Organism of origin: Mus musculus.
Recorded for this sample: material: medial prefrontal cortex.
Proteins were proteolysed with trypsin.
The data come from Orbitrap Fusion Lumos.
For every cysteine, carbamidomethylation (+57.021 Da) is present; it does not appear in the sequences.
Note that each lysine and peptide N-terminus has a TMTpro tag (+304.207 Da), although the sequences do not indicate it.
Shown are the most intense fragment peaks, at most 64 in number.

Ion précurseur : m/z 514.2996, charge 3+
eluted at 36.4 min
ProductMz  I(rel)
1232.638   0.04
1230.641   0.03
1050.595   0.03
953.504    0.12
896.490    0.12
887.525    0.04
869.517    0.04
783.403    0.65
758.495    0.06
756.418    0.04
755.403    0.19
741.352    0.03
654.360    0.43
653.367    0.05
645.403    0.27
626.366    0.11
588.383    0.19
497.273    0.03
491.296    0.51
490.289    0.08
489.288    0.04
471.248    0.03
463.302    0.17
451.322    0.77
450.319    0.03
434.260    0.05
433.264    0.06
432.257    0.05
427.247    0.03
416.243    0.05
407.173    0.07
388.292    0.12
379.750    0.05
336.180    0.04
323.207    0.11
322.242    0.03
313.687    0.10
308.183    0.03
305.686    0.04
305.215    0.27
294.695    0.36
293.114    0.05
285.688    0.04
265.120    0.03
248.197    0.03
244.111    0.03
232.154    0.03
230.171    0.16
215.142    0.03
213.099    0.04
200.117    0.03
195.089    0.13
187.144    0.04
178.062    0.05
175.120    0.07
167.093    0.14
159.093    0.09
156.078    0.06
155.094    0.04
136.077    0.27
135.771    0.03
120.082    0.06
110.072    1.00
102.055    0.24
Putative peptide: WYELGHK
Assignment confidence: high, 99%
Other contenders: none
Chemical formula: C61[13C]14H111N13[15N]4O17
Error: +4.8 ppm
Share of listed intensity explained: 78%
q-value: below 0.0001
From protein: Aspartyl/asparaginyl beta-hydroxylase (Asph, Q8BSY0)
Location: 529-535
Taxon: Mus musculus
Measured neutral mass: 1539.877 Da
Order not fixed by the main ion series: none
Interpreted peaks: 102.055 = imm(E), 110.072 = imm(H), 136.077 = imm(Y), 159.093 = imm(W), 167.093 = internal GH-CO, 195.089 = internal GH, 265.120 = internal YE-CO, 293.114 = internal YE, 294.695 = y2^2+, 305.215 = whole tag, 323.207 = y3^2+, 379.750 = y4^2+, 451.322 = y1, 463.302 = a1, 491.296 = b1, 588.383 = y2, 626.366 = a2, 645.403 = y3, 654.360 = b2, 755.403 = a3, 758.495 = y4, 783.403 = b3, 869.517 = y5-H2O, 887.525 = y5, 896.490 = b4, 953.504 = b5, 1050.595 = y6